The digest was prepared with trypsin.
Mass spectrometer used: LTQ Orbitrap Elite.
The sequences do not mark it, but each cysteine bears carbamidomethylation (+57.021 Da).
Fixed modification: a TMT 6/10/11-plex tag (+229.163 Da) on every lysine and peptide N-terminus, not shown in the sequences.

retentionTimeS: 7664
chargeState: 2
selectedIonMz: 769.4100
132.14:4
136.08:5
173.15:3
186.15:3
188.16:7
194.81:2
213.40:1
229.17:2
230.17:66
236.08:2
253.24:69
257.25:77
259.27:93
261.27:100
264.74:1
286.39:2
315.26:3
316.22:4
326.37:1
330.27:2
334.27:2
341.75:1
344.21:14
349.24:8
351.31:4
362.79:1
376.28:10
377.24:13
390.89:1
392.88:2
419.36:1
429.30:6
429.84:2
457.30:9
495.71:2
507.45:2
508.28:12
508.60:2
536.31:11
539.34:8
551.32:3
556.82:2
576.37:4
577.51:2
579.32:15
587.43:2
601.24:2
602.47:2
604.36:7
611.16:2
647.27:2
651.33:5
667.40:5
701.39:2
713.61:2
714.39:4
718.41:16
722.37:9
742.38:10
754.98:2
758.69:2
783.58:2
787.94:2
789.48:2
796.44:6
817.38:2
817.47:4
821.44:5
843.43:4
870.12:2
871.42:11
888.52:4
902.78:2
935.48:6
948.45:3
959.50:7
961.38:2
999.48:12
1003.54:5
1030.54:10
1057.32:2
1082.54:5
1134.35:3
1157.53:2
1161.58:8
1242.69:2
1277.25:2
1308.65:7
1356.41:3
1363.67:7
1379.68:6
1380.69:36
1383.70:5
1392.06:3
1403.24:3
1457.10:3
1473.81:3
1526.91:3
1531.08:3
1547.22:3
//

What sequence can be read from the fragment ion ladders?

The precursor sits at m/z 769.4100 with charge 2+, so the neutral mass is 1536.805 Da.

Here is the y series, read from the C-terminus and starting from water plus a proton (19.018):
y1 376.28: +357.26 = K(+229.16)
y2 539.34: +163.06 = Y
y3 667.40: +128.06 = Q
y4 796.44: +129.04 = E
y5 959.50: +163.06 = Y
y6 1030.54: +71.04 = A
y7 1161.58: +131.04 = M
Final y -> MH+: 376.23 = F with the terminal +229.16

b series (read from the N-terminus; start 1.007, a proton):
b1 377.24: +376.23 = F with the terminal +229.16
b2 508.28: +131.04 = M
b3 579.32: +71.04 = A
b4 742.38: +163.06 = Y
b5 871.42: +129.04 = E
b6 999.48: +128.06 = Q
Taking water and the last b ion from MH+ leaves 520.32 = a gap (could be K(+229.16) + Y, in either order)

The peptide FMAYEQYK is the match, with a theoretical mass of 1536.805 Da.

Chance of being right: 99%
Annotated peaks:
imm. Y	136.08
cleaved tag	230.17
a1	349.24
y1	376.28
b1	377.24
b2	508.28
y2	539.34
a3	551.32
b3	579.32
y3	667.40
a4	714.39
b4	742.38
y4	796.44
a5	843.43
b5	871.42
y5	959.50
b6	999.48
y6	1030.54
y7	1161.58
Probable second peptide in the scan: NLFNVADCK [z=2] - b2 457.30, y2 536.31, b3 604.36, y3 651.33, b4 718.41, y4 722.37, b5 817.47, y5 821.44, y6 935.48, b7 1003.54, y7 1082.54